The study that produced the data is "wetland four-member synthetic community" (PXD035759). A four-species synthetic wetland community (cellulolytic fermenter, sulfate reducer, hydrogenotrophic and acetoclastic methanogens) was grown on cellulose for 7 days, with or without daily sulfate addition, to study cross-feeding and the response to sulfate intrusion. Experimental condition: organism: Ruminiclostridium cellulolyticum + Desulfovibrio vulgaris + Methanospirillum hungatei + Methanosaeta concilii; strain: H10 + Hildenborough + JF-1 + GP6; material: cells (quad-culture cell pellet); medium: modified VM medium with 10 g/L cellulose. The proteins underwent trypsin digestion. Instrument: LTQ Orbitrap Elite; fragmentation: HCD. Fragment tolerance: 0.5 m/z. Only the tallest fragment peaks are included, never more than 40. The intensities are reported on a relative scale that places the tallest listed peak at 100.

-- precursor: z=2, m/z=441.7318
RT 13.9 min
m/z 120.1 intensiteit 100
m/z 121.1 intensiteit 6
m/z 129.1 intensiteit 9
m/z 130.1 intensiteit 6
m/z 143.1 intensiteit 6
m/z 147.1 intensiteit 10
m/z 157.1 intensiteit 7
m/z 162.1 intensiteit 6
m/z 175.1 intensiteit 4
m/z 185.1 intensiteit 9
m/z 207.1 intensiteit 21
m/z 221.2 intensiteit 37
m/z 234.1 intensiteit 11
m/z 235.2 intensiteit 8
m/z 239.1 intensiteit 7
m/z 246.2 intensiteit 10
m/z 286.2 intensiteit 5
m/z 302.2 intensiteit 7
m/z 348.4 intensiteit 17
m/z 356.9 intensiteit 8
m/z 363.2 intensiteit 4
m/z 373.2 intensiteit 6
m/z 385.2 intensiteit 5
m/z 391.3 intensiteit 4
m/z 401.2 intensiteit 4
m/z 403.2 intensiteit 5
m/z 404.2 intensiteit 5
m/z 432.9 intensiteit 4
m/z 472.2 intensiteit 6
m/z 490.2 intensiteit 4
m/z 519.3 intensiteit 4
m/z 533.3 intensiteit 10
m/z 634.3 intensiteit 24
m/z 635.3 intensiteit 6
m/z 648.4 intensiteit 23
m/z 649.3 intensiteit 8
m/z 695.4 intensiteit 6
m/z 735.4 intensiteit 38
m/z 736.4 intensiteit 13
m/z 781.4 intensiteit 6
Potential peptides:
#1 FSDSTVVK (confidence 99%)
Molecular formula: C39H63N9O14; Calculated mass: 881.4494 Da; Precursor error: -0.5 ppm; Backbone bonds with an ion: 5 of 7; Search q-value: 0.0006; Organism: Ruminiclostridium cellulolyticum; Precursor neutral mass: 881.449 Da; Order taken from the database: S4-V6
Peak assignments: 147.1: y1; 246.2: y2; 533.3: y5; 648.4: y6; 735.4: y7; 235.2: b2; 736.4: b7; 129.1: y1-H2O; 207.1: a2; 432.9: parent-H2O 2+; 649.3: y6 M+1